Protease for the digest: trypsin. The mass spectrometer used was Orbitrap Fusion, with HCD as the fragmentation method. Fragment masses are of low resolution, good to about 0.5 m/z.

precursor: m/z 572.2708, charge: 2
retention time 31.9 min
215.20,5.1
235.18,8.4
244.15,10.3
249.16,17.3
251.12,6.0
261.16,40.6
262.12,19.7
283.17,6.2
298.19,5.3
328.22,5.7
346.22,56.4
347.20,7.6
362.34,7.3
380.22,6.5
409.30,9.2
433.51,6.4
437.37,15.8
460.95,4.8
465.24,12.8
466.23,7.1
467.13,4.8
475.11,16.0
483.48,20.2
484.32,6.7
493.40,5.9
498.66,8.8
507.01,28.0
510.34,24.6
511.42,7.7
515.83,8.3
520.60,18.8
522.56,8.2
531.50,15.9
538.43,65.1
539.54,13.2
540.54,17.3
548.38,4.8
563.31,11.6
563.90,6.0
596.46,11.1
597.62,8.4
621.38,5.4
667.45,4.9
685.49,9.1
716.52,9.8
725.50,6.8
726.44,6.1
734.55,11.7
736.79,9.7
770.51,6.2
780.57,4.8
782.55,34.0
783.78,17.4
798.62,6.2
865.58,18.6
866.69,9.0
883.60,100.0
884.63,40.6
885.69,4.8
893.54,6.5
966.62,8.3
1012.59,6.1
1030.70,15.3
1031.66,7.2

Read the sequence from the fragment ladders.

The 2+ precursor at m/z 572.2708 corresponds to a neutral mass of 1142.527 Da.

Stepping through the y ions from the C-terminus, beginning from water plus a proton (19.018):
y2 249.16: +230.14 = possibly D + D, or E + T, or M + V (order not shown)
y3 346.22: +97.06 = P
y4 483.48: +137.26 = H
y5 596.46: +112.98 = L/I
y6 725.50: +129.04 = E
y7 782.55: +57.05 = G
y8 883.60: +101.05 = T
y9 1030.70: +147.10 = possibly F, or M(+15.99)
MH+ exceeds the last y ion by 112.83, corresponding to L/I

Starting from a proton (1.007), the b series reads from the N-terminus:
b2 261.16: +260.15 = possibly E + M, or F + L/I, or L/I + M(+15.99), or P + Y (order not shown)
b3 362.34: +101.18 = T
b(n) 548.38: +186.04 = possibly W, or A + D, or E + G, or S + V (order not shown)
b(n) 798.62: +250.24 = possibly C + F, or C + M(+15.99), or H + L/I, or S + Y (order not shown)
What is left from the last b ion to MH+ less water: 326.90 = a stretch of undetermined residues

Reading, N- to C-terminus: L{147.10}TGELHP{230.14} (unresolved stretches are given as masses). L = Leu or Ile.

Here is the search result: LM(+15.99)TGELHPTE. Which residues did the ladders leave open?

M(+15.99) weighs 147.035, for the gap of 147.10.
TE weighs 230.090, for the gap of 230.14.
The peptide's calculated mass is 1142.528 Da.

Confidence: 99%
Ions assigned:
249.16 y2
261.16 b2
328.22 y3-H2O
346.22 y3
362.34 b3
483.48 y4
484.32 y4 M+1
515.83 y9^2+
548.38 b5
563.31 parent-H2O^2+
596.46 y5
725.50 y6
770.51 a7
780.57 b7-H2O
782.55 y7
798.62 b7
865.58 y8-H2O
866.69 y8-H2O M+1
883.60 y8
884.63 y8 M+1
1012.59 y9-H2O
1030.70 y9
1031.66 y9 M+1